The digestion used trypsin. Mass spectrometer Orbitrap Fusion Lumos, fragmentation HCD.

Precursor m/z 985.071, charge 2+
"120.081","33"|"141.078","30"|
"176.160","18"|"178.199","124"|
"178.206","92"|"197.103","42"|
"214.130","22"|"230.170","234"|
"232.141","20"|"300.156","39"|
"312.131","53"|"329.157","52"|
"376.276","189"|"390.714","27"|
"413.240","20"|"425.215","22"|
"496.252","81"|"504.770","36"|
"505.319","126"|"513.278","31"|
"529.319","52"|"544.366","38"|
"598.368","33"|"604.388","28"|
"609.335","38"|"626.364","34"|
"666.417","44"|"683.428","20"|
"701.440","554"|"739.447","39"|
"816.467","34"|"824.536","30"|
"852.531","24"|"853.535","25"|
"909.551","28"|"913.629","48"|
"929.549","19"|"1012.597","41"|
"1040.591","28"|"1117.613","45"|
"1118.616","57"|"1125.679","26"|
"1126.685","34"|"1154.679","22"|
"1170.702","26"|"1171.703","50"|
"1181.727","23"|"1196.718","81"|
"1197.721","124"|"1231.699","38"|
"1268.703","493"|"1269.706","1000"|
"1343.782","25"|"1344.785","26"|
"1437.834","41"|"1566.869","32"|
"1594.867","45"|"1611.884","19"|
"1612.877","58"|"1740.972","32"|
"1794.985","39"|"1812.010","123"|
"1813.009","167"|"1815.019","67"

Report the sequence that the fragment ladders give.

Since the precursor at m/z 985.071 has charge 2+, its neutral mass is 1968.127 Da.

Beginning at water plus a proton (19.018), read the y ions from the C-terminus:
y1 376.276: +357.258 = K(+229.16)
y2 505.319: +129.043 = E
y3 604.388: +99.069 = V
y4 701.440: +97.052 = P
y5 816.467: +115.027 = D
y6 929.549: +113.082 = L/I
y8 1117.613: +188.064 = a gap that fits G + M, or S + T (order open)
y10 1343.782: +226.169 = tentatively L/I + L/I
Mass difference, last y ion to MH+: 625.35 = residues left unassigned

b series, read from the N-terminus, starting from a proton (1.007):
b2 214.130: +213.123 = a gap that fits G + R, or N + V (order open)
b3 329.157: +115.027 = D
b5 513.278: +184.121 = a gap that fits A + L/I (order open)
b6 626.364: +113.086 = L/I
b7 739.447: +113.083 = L/I
b8 852.531: +113.084 = L/I
b9 909.551: +57.020 = G
b10 1040.591: +131.040 = M
b12 1268.703: +228.112 = a gap that fits D + L/I, or E + V, or M + P (order open)

Together the steps give <213.123>D<184.121>LLLGMLDPVEK(tmt), with each open stretch written as its mass. Each L may be isoleucine.

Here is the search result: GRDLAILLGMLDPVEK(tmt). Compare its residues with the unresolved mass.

Gap 213.123 -> GR (213.123)
Gap 184.121 -> LA (184.121)
Its calculated mass is 1968.128 Da, and the precursor gives 1968.127.

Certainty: 99%
Fragment annotation: 197.103 b2-NH3 | 214.130 b2 | 230.170 cleaved tag | 300.156 int. DLA | 312.131 b3-NH3 | 329.157 b3 | 376.276 y1 | 413.240 int. DLAI | 425.215 b4-NH3 | 496.252 b5-NH3 | 505.319 y2 | 513.278 b5 | 598.368 a6 | 604.388 y3 | 609.335 b6-NH3 | 626.364 b6 | 683.428 y4-H2O | 701.440 y4 | 739.447 b7 | 816.467 y5 | 824.536 a8 | 852.531 b8 | 853.535 b8 isotope | 909.551 b9 | 929.549 y6 | 1012.597 a10 | 1040.591 b10 | 1117.613 y8 | 1118.616 y8 isotope | 1268.703 b12 | 1343.782 y10 | 1344.785 y10 isotope